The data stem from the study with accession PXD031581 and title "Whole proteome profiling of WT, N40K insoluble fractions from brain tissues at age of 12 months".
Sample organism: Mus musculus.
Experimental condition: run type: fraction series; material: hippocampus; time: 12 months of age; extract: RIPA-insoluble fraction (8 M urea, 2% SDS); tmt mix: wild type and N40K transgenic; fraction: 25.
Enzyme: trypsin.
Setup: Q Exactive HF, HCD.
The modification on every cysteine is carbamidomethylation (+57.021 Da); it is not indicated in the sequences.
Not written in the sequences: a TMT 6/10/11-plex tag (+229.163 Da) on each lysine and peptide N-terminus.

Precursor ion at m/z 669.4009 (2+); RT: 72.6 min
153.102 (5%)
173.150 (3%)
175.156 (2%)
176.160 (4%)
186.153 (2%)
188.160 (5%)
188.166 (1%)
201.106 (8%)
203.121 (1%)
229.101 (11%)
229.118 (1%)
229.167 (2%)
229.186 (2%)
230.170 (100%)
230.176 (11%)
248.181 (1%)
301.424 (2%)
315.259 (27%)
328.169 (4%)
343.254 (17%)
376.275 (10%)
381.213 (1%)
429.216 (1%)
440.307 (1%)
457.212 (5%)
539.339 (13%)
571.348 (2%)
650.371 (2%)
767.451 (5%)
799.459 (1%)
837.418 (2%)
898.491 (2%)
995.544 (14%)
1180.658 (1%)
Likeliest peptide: IPMVEYK
Assignment confidence: 0.99
Modifications: only the fixed ones | Formula: C57[13C]8H106N10[15N]2O15S | Share of listed intensity explained: 75% | Bond coverage: 5 of 6 | From protein: Signal-induced proliferation-associated 1-like protein 2 (Sipa1l2, Q80TE4) | Position in protein: 1041-1047 | Residues whose order the peaks leave open: V4-E5
Assignments:
376.275 → y1
539.339 → y2
767.451 → y4
898.491 → y5
995.544 → y6
343.254 → b1
440.307 → b2
571.348 → b3
799.459 → b5
650.371 → y3-H2O
315.259 → a1
328.169 → internal PMV
457.212 → internal PMVE
230.170 → cleaved tag